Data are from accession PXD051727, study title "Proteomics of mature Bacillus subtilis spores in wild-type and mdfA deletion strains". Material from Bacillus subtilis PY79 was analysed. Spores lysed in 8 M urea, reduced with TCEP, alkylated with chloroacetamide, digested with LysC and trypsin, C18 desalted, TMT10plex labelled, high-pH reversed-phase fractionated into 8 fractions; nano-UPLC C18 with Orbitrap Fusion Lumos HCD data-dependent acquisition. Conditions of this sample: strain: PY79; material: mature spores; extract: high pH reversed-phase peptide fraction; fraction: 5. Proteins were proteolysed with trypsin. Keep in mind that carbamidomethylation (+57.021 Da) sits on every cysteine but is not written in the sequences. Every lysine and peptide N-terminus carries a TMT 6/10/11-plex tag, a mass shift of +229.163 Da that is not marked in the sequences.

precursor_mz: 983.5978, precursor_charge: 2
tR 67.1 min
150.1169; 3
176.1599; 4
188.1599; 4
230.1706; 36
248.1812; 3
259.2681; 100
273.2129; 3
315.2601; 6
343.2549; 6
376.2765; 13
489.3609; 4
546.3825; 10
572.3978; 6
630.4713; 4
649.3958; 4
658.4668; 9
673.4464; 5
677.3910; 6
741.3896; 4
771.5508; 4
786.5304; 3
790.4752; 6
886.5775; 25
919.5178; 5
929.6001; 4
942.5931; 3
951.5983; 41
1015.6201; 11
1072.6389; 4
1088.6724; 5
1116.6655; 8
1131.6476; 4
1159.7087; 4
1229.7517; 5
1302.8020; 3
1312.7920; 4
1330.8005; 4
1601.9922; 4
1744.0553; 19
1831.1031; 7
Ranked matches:
* AKLDETLTM(+15.99)LK (prob. 99%)
Modifications: oxidation on M9; Error: +1.1 ppm; Explained intensity: 50%; Cleavages seen: 9 of 10; Measured neutral mass: 1965.181 Da; Order taken from the database: A1-K2
Identified fragments:
150.1169; 3 "unassigned"
176.1599; 4 "unassigned"
188.1599; 4 "unassigned"
230.1706; 36 "whole tag"
248.1812; 3 "unassigned"
259.2681; 100 "unassigned"
273.2129; 3 "a1+"
315.2601; 6 "unassigned"
343.2549; 6 "unassigned"
376.2765; 13 "y1+"
489.3609; 4 "y2+"
546.3825; 10 "unassigned"
572.3978; 6 "y3-CH4SO+"
630.4713; 4 "a2+"
649.3958; 4 "unassigned"
658.4668; 9 "b2+"
673.4464; 5 "y4-CH4SO+"
677.3910; 6 "unassigned"
741.3896; 4 "unassigned"
771.5508; 4 "b3+"
786.5304; 3 "y5-CH4SO+"
790.4752; 6 "unassigned"
886.5775; 25 "b4+"
919.5178; 5 "unassigned"
929.6001; 4 "unassigned"
942.5931; 3 "unassigned"
951.5983; 41 "p-CH4SO++"
1015.6201; 11 "b5+"
1072.6389; 4 "unassigned"
1088.6724; 5 "a6+"
1116.6655; 8 "b6+"
1131.6476; 4 "y8-CH4SO+"
1159.7087; 4 "unassigned"
1229.7517; 5 "b7+"
1302.8020; 3 "a8+"
1312.7920; 4 "b8-H2O+"
1330.8005; 4 "b8+"
1601.9922; 4 "y10-CH4SO+"
1744.0553; 19 "unassigned"
1831.1031; 7 "unassigned"